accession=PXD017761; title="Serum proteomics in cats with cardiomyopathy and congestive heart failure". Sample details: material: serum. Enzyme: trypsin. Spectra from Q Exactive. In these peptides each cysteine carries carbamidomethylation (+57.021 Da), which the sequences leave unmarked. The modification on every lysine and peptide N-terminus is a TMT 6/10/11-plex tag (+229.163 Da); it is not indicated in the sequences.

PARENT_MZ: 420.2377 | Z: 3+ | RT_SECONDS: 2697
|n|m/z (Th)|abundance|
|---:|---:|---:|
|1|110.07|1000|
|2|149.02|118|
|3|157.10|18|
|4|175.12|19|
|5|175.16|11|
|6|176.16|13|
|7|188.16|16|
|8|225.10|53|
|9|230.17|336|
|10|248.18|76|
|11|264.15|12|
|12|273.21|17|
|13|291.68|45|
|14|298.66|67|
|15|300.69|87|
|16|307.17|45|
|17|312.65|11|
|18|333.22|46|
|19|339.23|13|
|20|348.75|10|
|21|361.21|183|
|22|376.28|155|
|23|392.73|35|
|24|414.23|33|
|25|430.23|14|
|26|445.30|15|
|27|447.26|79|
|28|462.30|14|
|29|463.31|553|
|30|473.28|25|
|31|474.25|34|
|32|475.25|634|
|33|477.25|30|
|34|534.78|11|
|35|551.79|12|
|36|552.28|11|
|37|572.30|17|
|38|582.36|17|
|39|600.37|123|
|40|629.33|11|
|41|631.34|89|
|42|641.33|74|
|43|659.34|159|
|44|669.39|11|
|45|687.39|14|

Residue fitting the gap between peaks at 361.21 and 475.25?
The gap amounts to 114.04; the matching residue is asparagine (N) at residue mass 114.04.

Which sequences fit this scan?
  MNPSHSK (prob. 99%)

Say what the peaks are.
110.07 [imm(H)] | 475.25 [b2] | 463.31 [y2] | 230.17 [intact tag] | 361.21 [b1] | 659.34 [b4] | 376.28 [y1] | 600.37 [y3] | 631.34 [a4] | 300.69 [y3²⁺] | 447.26 [a2] | 641.33 [b4-H2O] | 225.10 [SH internal] | 333.22 [a1] | 291.68 [y3-H2O²⁺] | 392.73 [y5²⁺] | 414.23 [p-H2O³⁺] | 582.36 [y3-H2O] | 572.30 [b3] | 445.30 [y2-H2O] | 687.39 [y4] | 669.39 [y4-H2O]

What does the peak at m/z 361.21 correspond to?
For m/z 361.21, the assignment is b1: the first residue (M), charge 1+.